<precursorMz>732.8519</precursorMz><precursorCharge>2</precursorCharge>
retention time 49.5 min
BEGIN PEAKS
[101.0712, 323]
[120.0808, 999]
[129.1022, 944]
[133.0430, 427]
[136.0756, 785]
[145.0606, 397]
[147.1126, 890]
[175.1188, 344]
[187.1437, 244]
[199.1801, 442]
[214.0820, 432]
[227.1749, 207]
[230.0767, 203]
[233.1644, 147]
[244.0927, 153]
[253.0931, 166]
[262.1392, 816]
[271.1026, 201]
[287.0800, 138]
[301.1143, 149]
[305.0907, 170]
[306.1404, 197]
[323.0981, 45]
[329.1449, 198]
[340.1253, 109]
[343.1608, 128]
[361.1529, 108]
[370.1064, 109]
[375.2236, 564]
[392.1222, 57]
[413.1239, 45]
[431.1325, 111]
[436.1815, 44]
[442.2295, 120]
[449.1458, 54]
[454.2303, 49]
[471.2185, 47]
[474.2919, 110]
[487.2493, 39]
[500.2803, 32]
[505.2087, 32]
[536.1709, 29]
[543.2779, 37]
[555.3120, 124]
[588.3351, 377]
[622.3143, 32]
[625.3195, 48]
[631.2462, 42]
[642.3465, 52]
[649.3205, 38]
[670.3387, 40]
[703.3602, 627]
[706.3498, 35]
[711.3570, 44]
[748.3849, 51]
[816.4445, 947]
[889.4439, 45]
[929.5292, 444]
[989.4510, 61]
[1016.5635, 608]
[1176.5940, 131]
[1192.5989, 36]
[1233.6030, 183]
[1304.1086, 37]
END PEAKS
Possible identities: {"GSSGC[Carbamidomethyl]SLLDNVIDK": "confident, 99%"}
Formula: C59H101N17O24S
Theoretical neutral mass: 1463.6926 Da
Error: -2.3 ppm
Backbone bonds with an ion: 12 of 13
Precursor neutral mass: 1463.689 Da
Residues the ladder does not order: G1-S2
Ions assigned:
* 129.1022 = y1-H2O
* 133.0430 = Imm-C(cam)
* 145.0606 = b2
* 147.1126 = y1
* 199.1801 = internal LL-CO
* 214.0820 = b3-H2O
* 227.1749 = internal LL
* 230.0767 = internal DN
* 262.1392 = y2
* 271.1026 = b4-H2O
* 287.0800 = internal SGC[Carbamidomethyl]-H2O
* 305.0907 = internal SGC[Carbamidomethyl]
* 329.1449 = internal DNV
* 343.1608 = internal LDN
* 361.1529 = internal C[Carbamidomethyl]SL
* 375.2236 = y3
* 392.1222 = internal SSGC[Carbamidomethyl]
* 431.1325 = b5-H2O
* 442.2295 = internal LDNV
* 449.1458 = b5
* 474.2919 = y4
* 536.1709 = b6
* 588.3351 = y5
* 631.2462 = b7-H2O
* 703.3602 = y6
* 816.4445 = y7
* 929.5292 = y8
* 1016.5635 = y9
* 1176.5940 = y10
* 1233.6030 = y11

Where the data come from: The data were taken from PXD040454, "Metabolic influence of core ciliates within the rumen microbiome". The sample under study is from Capra hircus. Sample details: material: rumen fluid. Digested with trypsin. Measurements were performed with Q Exactive HF as the instrument.